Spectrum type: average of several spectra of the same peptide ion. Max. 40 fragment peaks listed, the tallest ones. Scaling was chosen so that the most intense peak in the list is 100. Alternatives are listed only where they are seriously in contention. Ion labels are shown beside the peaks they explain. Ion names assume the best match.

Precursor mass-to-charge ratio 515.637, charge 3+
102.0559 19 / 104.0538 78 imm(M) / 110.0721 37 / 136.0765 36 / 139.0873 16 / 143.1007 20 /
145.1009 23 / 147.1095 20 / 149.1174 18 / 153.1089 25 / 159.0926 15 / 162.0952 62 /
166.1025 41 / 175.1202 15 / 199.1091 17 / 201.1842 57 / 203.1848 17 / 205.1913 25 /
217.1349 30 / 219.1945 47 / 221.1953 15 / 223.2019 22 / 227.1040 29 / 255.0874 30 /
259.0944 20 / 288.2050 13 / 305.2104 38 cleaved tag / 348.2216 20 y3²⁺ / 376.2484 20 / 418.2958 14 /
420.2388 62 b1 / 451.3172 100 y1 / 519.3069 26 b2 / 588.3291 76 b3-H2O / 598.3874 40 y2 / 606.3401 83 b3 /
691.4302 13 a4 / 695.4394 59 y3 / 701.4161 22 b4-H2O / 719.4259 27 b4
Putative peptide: (itraq8)-DVSIMPFK(itraq8), 99%
Elemental formula: C57[13C]14H117N15[15N]2O18S
Bonds covered: 7 of 7
From protein: Chaperone protein DnaK (dnaK, P0A6Y8)
Residues whose order the peaks leave open: none

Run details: The biological source of the sample is Escherichia coli. Fragmentation by HCD.